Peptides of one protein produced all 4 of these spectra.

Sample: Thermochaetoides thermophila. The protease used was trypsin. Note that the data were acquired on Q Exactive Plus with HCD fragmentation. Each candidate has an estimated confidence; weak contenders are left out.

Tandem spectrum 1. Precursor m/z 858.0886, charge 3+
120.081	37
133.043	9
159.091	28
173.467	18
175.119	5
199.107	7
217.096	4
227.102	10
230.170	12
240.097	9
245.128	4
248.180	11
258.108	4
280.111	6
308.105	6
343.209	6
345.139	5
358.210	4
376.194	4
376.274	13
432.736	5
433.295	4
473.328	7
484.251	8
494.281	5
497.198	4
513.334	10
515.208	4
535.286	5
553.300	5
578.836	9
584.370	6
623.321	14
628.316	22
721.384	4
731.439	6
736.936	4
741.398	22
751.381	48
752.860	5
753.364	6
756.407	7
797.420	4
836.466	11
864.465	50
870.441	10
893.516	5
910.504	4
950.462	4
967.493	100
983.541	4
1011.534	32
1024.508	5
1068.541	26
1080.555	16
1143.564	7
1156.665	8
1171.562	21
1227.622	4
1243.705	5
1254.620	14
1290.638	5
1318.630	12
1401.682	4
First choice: [TMT6plex]-TYEQLFC[Carbamidomethyl]FWTPEIGNNPAR (confident, 99%)
Peak assignments:
175.119 y1
343.209 y3
628.316 y6
741.398 y7
870.441 y8
967.493 y9
484.251 y9++
1068.541 y10
1254.620 y11
1401.682 y12
494.281 b2
623.321 b3
751.381 b4
864.465 b5
1011.534 b6
1171.562 b7
1318.630 b8
950.462 y9-NH3
836.466 a5
983.541 a6
1143.564 a7
1290.638 a8
199.107 internal-TP
227.102 internal-PE
240.097 internal-EQ-H2O
258.108 internal-EQ
280.111 internal-FC[Carbamidomethyl]-CO
308.105 internal-FC[Carbamidomethyl]
120.081 imm F
133.043 imm C(cam)
159.091 imm W
230.170 whole tag

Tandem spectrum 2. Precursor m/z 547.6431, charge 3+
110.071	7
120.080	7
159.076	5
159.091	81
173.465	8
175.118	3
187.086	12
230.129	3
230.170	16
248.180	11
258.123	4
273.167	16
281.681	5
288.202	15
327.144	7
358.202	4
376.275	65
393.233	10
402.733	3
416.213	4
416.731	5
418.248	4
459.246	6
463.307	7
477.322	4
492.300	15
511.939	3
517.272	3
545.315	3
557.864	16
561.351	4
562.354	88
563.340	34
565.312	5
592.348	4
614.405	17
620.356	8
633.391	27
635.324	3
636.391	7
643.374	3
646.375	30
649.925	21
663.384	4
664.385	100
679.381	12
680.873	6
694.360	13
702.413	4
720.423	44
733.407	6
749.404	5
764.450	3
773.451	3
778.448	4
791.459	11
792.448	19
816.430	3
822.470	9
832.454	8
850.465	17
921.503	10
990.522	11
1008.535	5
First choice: [TMT6plex]-YVATWASAWK[TMT6plex] (confident, 99%)
Peak assignments:
376.275 y1
562.354 y2
281.681 y2++
633.391 y3
720.423 y4
791.459 y5
393.233 b1
492.300 b2
563.340 b3
664.385 b4
850.465 b5
921.503 b6
1008.535 b7
273.167 y2-NH3++
702.413 y4-H2O
773.451 y5-H2O
646.375 b4-H2O
832.454 b5-H2O
990.522 b7-H2O
636.391 a4
822.470 a5
159.076 internal-AS
230.129 internal-WA-CO
258.123 internal-WA
159.091 imm W
230.170 whole tag

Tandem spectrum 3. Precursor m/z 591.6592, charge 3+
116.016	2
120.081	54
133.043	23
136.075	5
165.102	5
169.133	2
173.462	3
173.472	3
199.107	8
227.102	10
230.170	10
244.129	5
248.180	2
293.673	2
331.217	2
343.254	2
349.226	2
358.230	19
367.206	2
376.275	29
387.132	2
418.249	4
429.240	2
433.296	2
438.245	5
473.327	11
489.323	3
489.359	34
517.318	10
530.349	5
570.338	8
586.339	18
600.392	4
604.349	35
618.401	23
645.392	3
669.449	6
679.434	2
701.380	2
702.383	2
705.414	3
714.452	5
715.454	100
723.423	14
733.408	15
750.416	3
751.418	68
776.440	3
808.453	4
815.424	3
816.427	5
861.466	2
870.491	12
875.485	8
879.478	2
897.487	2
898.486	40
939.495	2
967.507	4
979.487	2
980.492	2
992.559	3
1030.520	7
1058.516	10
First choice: [TMT6plex]-TSVSFFC[Carbamidomethyl]PELK[TMT6plex] (confident, 99%)
Peak assignments:
376.275 y1
489.359 y2
618.401 y3
715.454 y4
358.230 y4++
875.485 y5
438.245 y5++
331.217 b1
418.249 b2
517.318 b3
604.349 b4
751.418 b5
898.486 b6
1058.516 b7
600.392 y3-H2O
349.226 y4-H2O++
429.240 y5-H2O++
586.339 b4-H2O
733.408 b5-H2O
489.323 a3
723.423 a5
870.491 a6
1030.520 a7
199.107 internal-PE-CO
227.102 internal-PE
387.132 internal-C[Carbamidomethyl]PE
120.081 imm F
133.043 imm C(cam)
230.170 whole tag

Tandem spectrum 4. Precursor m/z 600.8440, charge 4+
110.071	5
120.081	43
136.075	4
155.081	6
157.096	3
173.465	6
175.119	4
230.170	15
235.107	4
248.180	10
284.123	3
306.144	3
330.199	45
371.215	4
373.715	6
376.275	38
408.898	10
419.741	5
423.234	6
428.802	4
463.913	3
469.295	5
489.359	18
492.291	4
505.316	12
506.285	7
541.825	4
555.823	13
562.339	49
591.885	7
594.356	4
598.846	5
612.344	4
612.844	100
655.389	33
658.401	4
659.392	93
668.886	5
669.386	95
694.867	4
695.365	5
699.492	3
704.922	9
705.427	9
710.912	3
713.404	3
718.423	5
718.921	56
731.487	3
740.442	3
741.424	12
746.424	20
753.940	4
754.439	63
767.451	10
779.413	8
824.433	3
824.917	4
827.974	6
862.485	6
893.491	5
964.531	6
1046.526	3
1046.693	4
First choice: [TMT6plex]-RFPHPFVNLVAFSPGEK[TMT6plex] (confident, 99%)
Peak assignments:
376.275 y1
505.316 y2
562.339 y3
659.392 y4
330.199 y4++
746.424 y5
373.715 y5++
893.491 y6
964.531 y7
767.451 b4
506.285 b6++
555.823 b7++
612.844 b8++
408.898 b8+++
669.386 b9++
718.921 b10++
754.439 b11++
827.974 b12++
862.485 b13-H2O++
155.081 internal-PG
235.107 internal-FS
284.123 internal-PGE
306.144 internal-AFS
110.071 imm H
120.081 imm F
230.170 whole tag

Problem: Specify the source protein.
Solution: Eukaryotic translation initiation factor 3 subunit B (PRT1, G0RXS6, Chaetomium thermophilum).

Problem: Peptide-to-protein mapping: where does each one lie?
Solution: RFPHPFVNLVAFSPGEK (234-250), TYEQLFCFWTPEIGNNPAR (373-391), TSVSFFCPELK (495-505), YVATWASAWK (593-602).

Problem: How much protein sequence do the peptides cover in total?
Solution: The coverage comes to 57 of 746 residues, or 8%.